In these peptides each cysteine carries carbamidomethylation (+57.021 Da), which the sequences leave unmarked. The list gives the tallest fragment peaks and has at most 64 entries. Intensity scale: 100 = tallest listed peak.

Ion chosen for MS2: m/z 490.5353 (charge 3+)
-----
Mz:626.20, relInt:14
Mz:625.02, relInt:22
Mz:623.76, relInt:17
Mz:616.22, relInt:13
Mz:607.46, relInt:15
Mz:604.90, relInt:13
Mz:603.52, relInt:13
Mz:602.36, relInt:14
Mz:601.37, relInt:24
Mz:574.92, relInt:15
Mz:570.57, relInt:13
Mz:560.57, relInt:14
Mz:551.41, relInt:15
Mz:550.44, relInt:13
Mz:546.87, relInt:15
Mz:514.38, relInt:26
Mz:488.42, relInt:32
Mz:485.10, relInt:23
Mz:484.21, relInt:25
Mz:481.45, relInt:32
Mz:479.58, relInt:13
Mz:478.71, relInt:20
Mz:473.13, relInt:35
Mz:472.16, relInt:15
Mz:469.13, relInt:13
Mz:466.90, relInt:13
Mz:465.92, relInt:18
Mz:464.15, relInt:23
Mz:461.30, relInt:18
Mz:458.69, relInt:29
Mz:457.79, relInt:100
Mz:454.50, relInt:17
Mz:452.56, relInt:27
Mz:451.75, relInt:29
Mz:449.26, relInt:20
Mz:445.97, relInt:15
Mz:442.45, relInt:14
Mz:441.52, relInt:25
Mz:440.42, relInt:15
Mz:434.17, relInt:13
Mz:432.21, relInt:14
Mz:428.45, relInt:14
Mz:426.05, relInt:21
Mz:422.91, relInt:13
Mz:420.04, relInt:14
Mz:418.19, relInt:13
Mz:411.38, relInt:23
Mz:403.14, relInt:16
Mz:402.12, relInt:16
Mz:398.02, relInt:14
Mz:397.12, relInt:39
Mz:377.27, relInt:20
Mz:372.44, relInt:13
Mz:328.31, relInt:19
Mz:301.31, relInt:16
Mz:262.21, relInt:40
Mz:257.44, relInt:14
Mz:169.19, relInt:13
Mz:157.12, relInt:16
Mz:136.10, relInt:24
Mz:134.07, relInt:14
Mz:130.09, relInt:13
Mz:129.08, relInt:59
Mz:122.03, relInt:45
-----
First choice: NRGS[Phospho]PGGYSHDSR - 0.90
Mods: phosphorylation on S4 | Molecular formula: C55H85N22O24P | Share of listed intensity explained: 22% | Measured neutral mass: 1468.584 Da | Residues the ladder does not order: N1-G3, P5-G6, G7-Y8, S12-R13
Explained peaks:
-----
Mz:626.20, relInt:14, assignment:none
Mz:625.02, relInt:22, assignment:none
Mz:623.76, relInt:17, assignment:none
Mz:616.22, relInt:13, assignment:none
Mz:607.46, relInt:15, assignment:none
Mz:604.90, relInt:13, assignment:b11++
Mz:603.52, relInt:13, assignment:none
Mz:602.36, relInt:14, assignment:none
Mz:601.37, relInt:24, assignment:y5
Mz:574.92, relInt:15, assignment:none
Mz:570.57, relInt:13, assignment:none
Mz:560.57, relInt:14, assignment:none
Mz:551.41, relInt:15, assignment:none
Mz:550.44, relInt:13, assignment:none
Mz:546.87, relInt:15, assignment:none
Mz:514.38, relInt:26, assignment:y4
Mz:488.42, relInt:32, assignment:y9++
Mz:485.10, relInt:23, assignment:none
Mz:484.21, relInt:25, assignment:none
Mz:481.45, relInt:32, assignment:none
Mz:479.58, relInt:13, assignment:none
Mz:478.71, relInt:20, assignment:none
Mz:473.13, relInt:35, assignment:none
Mz:472.16, relInt:15, assignment:none
Mz:469.13, relInt:13, assignment:none
Mz:466.90, relInt:13, assignment:none
Mz:465.92, relInt:18, assignment:none
Mz:464.15, relInt:23, assignment:none
Mz:461.30, relInt:18, assignment:none
Mz:458.69, relInt:29, assignment:none
Mz:457.79, relInt:100, assignment:precursor-H3PO4+++
Mz:454.50, relInt:17, assignment:none
Mz:452.56, relInt:27, assignment:none
Mz:451.75, relInt:29, assignment:none
Mz:449.26, relInt:20, assignment:none
Mz:445.97, relInt:15, assignment:none
Mz:442.45, relInt:14, assignment:none
Mz:441.52, relInt:25, assignment:none
Mz:440.42, relInt:15, assignment:none
Mz:434.17, relInt:13, assignment:none
Mz:432.21, relInt:14, assignment:none
Mz:428.45, relInt:14, assignment:none
Mz:426.05, relInt:21, assignment:none
Mz:422.91, relInt:13, assignment:none
Mz:420.04, relInt:14, assignment:none
Mz:418.19, relInt:13, assignment:none
Mz:411.38, relInt:23, assignment:y7++
Mz:403.14, relInt:16, assignment:none
Mz:402.12, relInt:16, assignment:none
Mz:398.02, relInt:14, assignment:none
Mz:397.12, relInt:39, assignment:none
Mz:377.27, relInt:20, assignment:y3
Mz:372.44, relInt:13, assignment:none
Mz:328.31, relInt:19, assignment:b3
Mz:301.31, relInt:16, assignment:none
Mz:262.21, relInt:40, assignment:y2
Mz:257.44, relInt:14, assignment:none
Mz:169.19, relInt:13, assignment:none
Mz:157.12, relInt:16, assignment:none
Mz:136.10, relInt:24, assignment:none
Mz:134.07, relInt:14, assignment:none
Mz:130.09, relInt:13, assignment:none
Mz:129.08, relInt:59, assignment:none
Mz:122.03, relInt:45, assignment:none
-----

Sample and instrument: Sampled organism(s): Homo sapiens. The sample: material: formalin-fixed paraffin-embedded brain tissue; clinical group: normal brain. The peptides were measured on Orbitrap Fusion Lumos. Low-resolution MS/MS; allow 0.5 m/z on fragment masses.